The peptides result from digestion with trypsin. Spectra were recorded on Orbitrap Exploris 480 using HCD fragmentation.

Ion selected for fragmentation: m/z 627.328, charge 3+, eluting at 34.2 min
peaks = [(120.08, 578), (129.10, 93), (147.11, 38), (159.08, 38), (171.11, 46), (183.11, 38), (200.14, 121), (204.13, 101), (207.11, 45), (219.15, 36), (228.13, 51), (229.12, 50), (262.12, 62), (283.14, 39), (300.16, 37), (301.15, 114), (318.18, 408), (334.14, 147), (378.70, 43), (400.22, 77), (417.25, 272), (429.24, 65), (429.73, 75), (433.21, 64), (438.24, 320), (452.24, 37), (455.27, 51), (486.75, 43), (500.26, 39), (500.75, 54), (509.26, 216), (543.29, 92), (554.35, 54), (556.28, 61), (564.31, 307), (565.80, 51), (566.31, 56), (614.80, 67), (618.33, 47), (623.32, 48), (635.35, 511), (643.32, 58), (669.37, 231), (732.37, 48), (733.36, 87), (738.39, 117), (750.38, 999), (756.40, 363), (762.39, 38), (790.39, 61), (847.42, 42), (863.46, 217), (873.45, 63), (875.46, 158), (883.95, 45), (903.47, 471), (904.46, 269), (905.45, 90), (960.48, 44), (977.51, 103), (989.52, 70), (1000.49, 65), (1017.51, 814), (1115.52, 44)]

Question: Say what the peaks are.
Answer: 120.08 -> imm(F), 129.10 -> y1-18, 147.11 -> y1, 171.11 -> b2, 200.14 -> internal NI-28, 204.13 -> y2, 228.13 -> internal NI, 229.12 -> internal ID, 262.12 -> internal FN, 301.15 -> y3-17, 318.18 -> y3, 334.14 -> internal DAF, 378.70 -> b7^2+, 400.22 -> y4-17, 417.25 -> y4, 433.21 -> internal DAFV, 452.24 -> b8^2+, 455.27 -> b4, 500.26 -> b9-18^2+, 500.75 -> b9-17^2+, 509.26 -> b9^2+, 554.35 -> b5, 564.31 -> y5, 565.80 -> b10^2+, 566.31 -> b10^2+ isotope, 614.80 -> b11-17^2+, 618.33 -> y6-17, 623.32 -> b11^2+, 635.35 -> y6, 669.37 -> b6, 732.37 -> b13^2+, 733.36 -> y7-17, 738.39 -> b7-18, 750.38 -> y7, 756.40 -> b7, 863.46 -> y8, 883.95 -> y16^2+, 903.47 -> b8, 960.48 -> y9-17, 977.51 -> y9, 989.52 -> a9, 1000.49 -> b9-17, 1017.51 -> b9

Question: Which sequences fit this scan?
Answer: LGQRVDSFNIDAFVNGK
Estimated probability: 99%

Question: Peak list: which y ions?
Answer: y1, y2, y3, y4, y5, y6, y7, y8, y9 and y16.

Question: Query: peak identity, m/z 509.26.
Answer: m/z: 509.26 | Ion: b9^2+ | Description: the first 9 residues (LGQRVDSFN), charge 2+